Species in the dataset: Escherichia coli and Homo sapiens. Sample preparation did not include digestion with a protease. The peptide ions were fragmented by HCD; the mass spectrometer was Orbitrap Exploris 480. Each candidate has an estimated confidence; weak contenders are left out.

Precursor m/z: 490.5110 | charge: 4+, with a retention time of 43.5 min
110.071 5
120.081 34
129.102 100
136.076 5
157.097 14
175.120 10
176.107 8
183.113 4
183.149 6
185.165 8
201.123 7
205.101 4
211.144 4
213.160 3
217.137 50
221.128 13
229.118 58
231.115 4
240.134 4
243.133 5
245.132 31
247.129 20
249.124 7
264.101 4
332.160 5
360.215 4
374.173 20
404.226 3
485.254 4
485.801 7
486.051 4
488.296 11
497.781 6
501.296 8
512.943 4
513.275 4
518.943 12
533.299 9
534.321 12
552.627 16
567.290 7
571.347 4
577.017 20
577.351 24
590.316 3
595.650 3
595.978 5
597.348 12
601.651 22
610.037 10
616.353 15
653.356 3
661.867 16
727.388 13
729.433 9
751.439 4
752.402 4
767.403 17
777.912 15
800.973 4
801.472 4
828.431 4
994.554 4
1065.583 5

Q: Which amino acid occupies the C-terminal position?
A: R (arginine).

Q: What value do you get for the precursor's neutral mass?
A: First m/z − 1.00728, then × 4: 1958.015 Da.

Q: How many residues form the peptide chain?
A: 19 amino acid residues.

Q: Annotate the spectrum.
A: imm H 110.071 | imm F 120.081 | a2 129.102 | b2 157.097 | y1 175.120 | internal FT-CO 221.128 | internal FT-H2O 231.115 | internal FT 249.124 | y5 488.296 | y10²⁺ 497.781 | y15³⁺ 518.943 | y11²⁺ 533.299 | y16³⁺ 552.627 | y12²⁺ 597.348 | y17³⁺ 601.651 | y6 616.353 | y13-NH3²⁺ 653.356 | y13²⁺ 661.867 | y14²⁺ 727.388 | y7 729.433 | y15²⁺ 777.912 | y16²⁺ 828.431 | y10 994.554 | y11 1065.583

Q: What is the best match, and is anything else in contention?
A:
  GVFTTMEKAGAHLQGGAKR: 0.99

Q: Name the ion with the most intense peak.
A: The ion a2 gives the peak at m/z 129.102; it corresponds to the first 2 residues (GV), charge 1+, minus CO.

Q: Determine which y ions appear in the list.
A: y1, y5, y6, y7, y10, y11, y12, y13, y14, y15, y16 and y17.

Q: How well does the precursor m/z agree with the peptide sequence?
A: Calculation gives m/z 490.5112, hence an error of -0.4 ppm.

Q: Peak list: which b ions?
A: b2.